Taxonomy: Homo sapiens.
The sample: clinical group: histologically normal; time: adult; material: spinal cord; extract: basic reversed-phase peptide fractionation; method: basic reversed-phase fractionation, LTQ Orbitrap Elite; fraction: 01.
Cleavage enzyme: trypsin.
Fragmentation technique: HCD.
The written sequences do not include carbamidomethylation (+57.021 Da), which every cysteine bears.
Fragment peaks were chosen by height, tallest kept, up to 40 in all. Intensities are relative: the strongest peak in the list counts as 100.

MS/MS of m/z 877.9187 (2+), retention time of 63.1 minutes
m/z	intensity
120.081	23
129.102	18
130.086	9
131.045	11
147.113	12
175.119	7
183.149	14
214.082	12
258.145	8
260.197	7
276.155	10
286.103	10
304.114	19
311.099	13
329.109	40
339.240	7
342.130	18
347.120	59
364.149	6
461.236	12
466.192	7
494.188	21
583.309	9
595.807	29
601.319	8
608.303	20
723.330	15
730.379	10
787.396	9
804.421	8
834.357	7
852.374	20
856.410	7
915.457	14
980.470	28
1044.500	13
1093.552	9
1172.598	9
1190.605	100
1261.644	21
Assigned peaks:
120.08 → imm F
129.10 → y1-H2O
130.09 → y1-NH3
131.05 → b1
147.11 → y1
214.08 → b2-H2O
258.15 → y2-H2O
276.16 → y2
329.11 → b3-H2O
339.24 → PIK internal
347.12 → b3
364.15 → TDF internal
461.24 → y4
466.19 → a4
494.19 → b4
583.31 → PIKED internal
595.81 → y10++
608.30 → y5
723.33 → y6
730.38 → PIKEDF internal
834.36 → y7-H2O
852.37 → y7
980.47 → y8
1093.55 → y9
1172.60 → y10-H2O
1190.61 → y10
1261.64 → y11
Potential peptides: {"[Carbamyl]-STDFAPIKEDFGQEK": "99%"}
Modified residues: carbamylation on the N-terminus
Molecular formula: C77H115N19O28
Theoretical neutral mass: 1753.8159 Da
Precursor mass error: +4.0 ppm
Share of listed intensity explained: 79%
Backbone bonds with an ion: 12 of 14
From protein: Microtubule-associated protein 1B (MAP1B, P46821)
Protein's organism: Homo sapiens
Order taken from the database: T2-D3, G12-Q13